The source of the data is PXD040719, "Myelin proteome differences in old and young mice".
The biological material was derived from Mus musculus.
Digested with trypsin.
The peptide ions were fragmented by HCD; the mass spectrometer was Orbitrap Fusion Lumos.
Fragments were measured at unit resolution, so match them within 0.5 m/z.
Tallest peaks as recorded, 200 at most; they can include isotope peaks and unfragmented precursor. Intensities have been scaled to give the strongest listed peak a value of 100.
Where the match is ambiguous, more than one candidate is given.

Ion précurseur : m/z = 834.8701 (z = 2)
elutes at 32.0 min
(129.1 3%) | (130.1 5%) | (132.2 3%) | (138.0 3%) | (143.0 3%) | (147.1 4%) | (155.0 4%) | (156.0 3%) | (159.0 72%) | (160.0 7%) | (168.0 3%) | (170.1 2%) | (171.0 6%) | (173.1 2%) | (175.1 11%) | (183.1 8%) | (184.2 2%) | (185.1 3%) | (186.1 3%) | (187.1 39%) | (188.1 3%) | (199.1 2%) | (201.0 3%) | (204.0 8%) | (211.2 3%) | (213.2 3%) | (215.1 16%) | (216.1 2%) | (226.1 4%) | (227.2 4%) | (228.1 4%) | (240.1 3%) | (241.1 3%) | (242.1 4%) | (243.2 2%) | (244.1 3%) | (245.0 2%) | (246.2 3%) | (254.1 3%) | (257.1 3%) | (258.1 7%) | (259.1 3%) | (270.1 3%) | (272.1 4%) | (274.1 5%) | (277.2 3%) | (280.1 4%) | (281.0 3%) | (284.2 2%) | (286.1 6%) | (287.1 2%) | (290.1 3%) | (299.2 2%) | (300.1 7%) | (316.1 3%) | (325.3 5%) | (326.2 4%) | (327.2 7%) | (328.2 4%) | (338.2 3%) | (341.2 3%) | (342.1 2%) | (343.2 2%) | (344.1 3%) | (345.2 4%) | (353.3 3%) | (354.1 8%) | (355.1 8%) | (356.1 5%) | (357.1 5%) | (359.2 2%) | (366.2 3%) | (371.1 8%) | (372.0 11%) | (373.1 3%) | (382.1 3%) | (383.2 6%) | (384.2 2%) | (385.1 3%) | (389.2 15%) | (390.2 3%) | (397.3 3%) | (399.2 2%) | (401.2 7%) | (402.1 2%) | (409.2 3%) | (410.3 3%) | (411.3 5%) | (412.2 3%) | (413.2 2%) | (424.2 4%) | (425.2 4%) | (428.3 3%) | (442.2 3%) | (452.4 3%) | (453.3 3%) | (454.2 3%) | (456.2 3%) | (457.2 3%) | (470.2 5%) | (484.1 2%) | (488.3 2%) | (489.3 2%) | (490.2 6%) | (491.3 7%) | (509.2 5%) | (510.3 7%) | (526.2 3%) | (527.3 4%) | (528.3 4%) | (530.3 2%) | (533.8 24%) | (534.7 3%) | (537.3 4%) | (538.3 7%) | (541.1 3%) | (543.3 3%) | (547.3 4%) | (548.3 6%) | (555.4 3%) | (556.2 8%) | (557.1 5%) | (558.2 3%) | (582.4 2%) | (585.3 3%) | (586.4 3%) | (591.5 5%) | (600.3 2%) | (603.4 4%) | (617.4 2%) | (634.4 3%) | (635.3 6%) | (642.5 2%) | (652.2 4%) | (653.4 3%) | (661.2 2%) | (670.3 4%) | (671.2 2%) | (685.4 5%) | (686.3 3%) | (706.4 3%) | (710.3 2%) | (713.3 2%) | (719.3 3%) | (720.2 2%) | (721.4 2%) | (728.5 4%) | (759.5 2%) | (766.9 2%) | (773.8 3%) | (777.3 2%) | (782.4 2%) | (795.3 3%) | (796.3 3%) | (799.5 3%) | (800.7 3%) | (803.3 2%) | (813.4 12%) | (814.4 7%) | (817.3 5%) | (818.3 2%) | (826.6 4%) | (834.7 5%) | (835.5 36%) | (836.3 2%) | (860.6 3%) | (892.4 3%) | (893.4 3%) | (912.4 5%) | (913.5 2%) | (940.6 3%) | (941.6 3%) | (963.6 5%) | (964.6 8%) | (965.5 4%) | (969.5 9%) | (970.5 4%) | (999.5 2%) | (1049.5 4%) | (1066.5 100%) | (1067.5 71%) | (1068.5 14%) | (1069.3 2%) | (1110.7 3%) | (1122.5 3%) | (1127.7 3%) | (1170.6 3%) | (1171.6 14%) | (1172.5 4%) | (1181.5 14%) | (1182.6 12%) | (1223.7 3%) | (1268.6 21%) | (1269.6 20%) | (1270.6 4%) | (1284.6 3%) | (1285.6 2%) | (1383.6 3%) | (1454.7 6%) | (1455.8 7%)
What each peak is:
y1 +R	175.1
y2 +D	290.1
y3 +Y	453.3
y4 +C	556.2
y6 +QE	813.4
y7 +V	912.4
y8 +G	969.5
y9 +P	1066.5
y9^2	533.8
y10 +D	1181.5
y11 +S	1268.6
y12 +W	1454.7
b2 +TL	215.1
b3 +W	401.2
b4 +S	488.3
b5 +D	603.4
b3-H2O	383.2
b4-H2O	470.2
b5-H2O	585.3
a2	187.1
imm W	159.0
b3 13C	402.1
y6 13C	814.4
y7 13C	913.5
y8 13C	970.5
y9 13C	1067.5
y10 13C	1182.6
y11 13C	1269.6
Assignment: TLWSDPGVQECYDR 99%
PTMs: none; Monoisotopic mass: 1667.7250 Da; Precursor error: +0.4 ppm; Intensity explained: 42%; Bonds covered: 11 of 13; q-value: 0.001; Organism: Mus musculus; Neutral mass: 1667.726 Da